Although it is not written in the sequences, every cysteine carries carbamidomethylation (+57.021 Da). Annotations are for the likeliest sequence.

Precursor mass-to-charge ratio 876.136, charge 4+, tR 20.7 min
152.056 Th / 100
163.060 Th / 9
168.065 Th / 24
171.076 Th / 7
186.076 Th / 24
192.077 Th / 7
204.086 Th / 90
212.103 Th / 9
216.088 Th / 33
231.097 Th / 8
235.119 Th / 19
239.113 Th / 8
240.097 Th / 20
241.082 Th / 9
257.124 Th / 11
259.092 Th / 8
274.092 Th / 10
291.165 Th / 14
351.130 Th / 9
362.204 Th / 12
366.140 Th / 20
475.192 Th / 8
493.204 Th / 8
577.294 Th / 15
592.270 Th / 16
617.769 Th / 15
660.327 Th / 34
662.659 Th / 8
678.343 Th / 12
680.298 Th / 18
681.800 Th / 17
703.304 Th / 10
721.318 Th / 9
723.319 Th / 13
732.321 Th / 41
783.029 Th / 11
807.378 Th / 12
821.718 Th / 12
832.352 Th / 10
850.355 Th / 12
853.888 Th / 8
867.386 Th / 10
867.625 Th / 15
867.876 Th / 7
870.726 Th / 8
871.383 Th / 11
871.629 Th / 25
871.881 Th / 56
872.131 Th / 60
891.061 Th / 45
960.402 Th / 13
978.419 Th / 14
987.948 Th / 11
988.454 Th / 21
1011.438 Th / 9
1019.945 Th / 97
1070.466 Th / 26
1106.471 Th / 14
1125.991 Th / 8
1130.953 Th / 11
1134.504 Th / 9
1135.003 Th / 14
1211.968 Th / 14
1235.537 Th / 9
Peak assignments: 291.165 (y3 +GSK), 362.204 (y4 +A), 577.294 (y6 +SQ), 678.343 (y7 +T), 807.378 (y8 +E), 871.383 (y16^2), 1019.945 (y19^2 +PAE), 680.298 (y19^3), 1070.466 (y20^2 +T), 1134.504 (y21^2 +Q), 259.092 (b2 +EE), 493.204 (b4 +PH), 592.270 (b5 +V), 721.318 (b6 +E), 850.355 (b7 +E), 978.419 (b8 +Q), 1106.471 (b9 +Q), 617.769 (b10^2 +Q), 681.800 (b11^2 +Q), 732.321 (b12^2 +T), 660.327 (y7-H2O), 1235.537 (y12-CH4SO), 987.948 (y19-CH4SO^2), 1011.438 (y19-NH3^2), 1125.991 (y21-NH3^2), 241.082 (b2-H2O), 475.192 (b4-H2O), 703.304 (b6-H2O), 832.352 (b7-H2O), 960.402 (b8-H2O), 723.319 (b12-H2O^2), 231.097 (a2), 871.629 (prec-H2O^4), 871.881 (prec-NH3^4), 235.119 (PH internal), 257.124 (QQ internal), 872.131 (prec-NH3^4 iso1), 988.454 (y19-CH4SO^2 iso1), 1135.003 (y21^2 iso1)
Interpretation: EEPHVEEQQQQTPAENKAESEEM(ox)ETSQAGSK
Estimated confidence: 95%
Other possibilities: EEPHVEEQQQQTP(ox)AENKAESEEMETSQAGSK (5%)
Modified residues: oxidation on M23
Elemental formula: C140H221N41O62S
Cleavages seen: 16 of 30
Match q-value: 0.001
Termini: one end was not made by the enzyme
Order not shown by the fragments: P3-H4, P13-E15, N16-M23, S26-Q27, G29-K31

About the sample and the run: The proteins underwent trypsin digestion. The fragments were produced by HCD.